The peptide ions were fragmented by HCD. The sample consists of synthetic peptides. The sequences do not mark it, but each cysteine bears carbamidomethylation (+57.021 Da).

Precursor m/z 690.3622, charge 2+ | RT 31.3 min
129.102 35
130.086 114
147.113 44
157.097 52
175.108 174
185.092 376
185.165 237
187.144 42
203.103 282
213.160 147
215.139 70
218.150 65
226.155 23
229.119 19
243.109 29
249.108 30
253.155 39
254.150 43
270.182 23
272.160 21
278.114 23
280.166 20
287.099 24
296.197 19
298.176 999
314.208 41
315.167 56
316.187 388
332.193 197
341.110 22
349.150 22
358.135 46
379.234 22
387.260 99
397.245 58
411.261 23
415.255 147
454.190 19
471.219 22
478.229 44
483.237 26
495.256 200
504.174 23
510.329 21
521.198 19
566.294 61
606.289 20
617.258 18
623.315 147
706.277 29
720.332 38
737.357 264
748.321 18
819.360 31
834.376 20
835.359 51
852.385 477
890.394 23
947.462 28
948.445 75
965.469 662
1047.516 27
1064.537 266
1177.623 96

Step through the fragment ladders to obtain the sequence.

From precursor m/z 690.3622 and charge 2+, the neutral mass comes to 1378.710 Da.

From a start of water plus a proton (19.018), the y ions read from the C-terminal end:
y1 147.113: +128.095 = K
y2 218.150: +71.037 = A
y3 332.193: +114.043 = N
y4 495.256: +163.063 = Y
y5 566.294: +71.038 = A
y6 623.315: +57.021 = G
y7 737.357: +114.042 = N
y8 852.385: +115.028 = D
y9 965.469: +113.084 = L/I
y10 1064.537: +99.068 = V
y11 1177.623: +113.086 = L/I
Step from the final y ion to the whole peptide (MH+): 202.09 = a mass that would fit A + M, or T + T

b series, read from the N-terminus, starting from a proton (1.007):
b2 203.103: +202.096 = a mass that would fit A + M, or T + T
b3 316.187: +113.084 = L/I
b4 415.255: +99.068 = V

Together the steps give [202.096 Da]LVLDNGAYNAK, with each open stretch written as its mass. Any L could be I.

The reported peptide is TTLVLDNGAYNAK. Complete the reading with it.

TT weighs 202.095, for the gap of 202.096.
Calculated mass 1378.709 Da; observed 1378.710 Da.

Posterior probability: 99%
Annotated peaks:
| m/z | ion |
|---|---|
| 298.176 | b3-H2O |
| 965.469 | y9 |
| 852.385 | y8 |
| 316.187 | b3 |
| 185.092 | b2-H2O |
| 203.103 | b2 |
| 1064.537 | y10 |
| 737.357 | y7 |
| 185.165 | internal LV-CO |
| 495.256 | y4 |
| 332.193 | y3 |
| 175.108 | a2 |
| 213.160 | internal LV |
| 415.255 | b4 |
| 623.315 | y6 |
| 130.086 | y1-NH3 |
| 387.260 | a4 |
| 1177.623 | y11 |
| 948.445 | y9-NH3 |
| 215.139 | internal TL |
| 218.150 | y2 |
| 566.294 | y5 |
| 397.245 | b4-H2O |
| 315.167 | y3-NH3 |
| 835.359 | y8-NH3 |
| 358.135 | internal DNGA |
| 147.113 | y1 |
| 478.229 | y4-NH3 |
| 187.144 | internal TL-CO |
| 314.208 | internal TLV |
| 720.332 | y7-NH3 |
| 129.102 | y1-H2O |
| 243.109 | internal NGA |
| 947.462 | y9-H2O |
| 1047.516 | y10-NH3 |
| 483.237 | y9^2+ |
| 287.099 | internal DNG |
| 278.114 | internal YN |
| 349.150 | internal AYN |
| 510.329 | b5-H2O |
| 834.376 | y8-H2O |
| 606.289 | y6-NH3 |
| 229.119 | internal LD |
| 296.197 | internal TLV-H2O |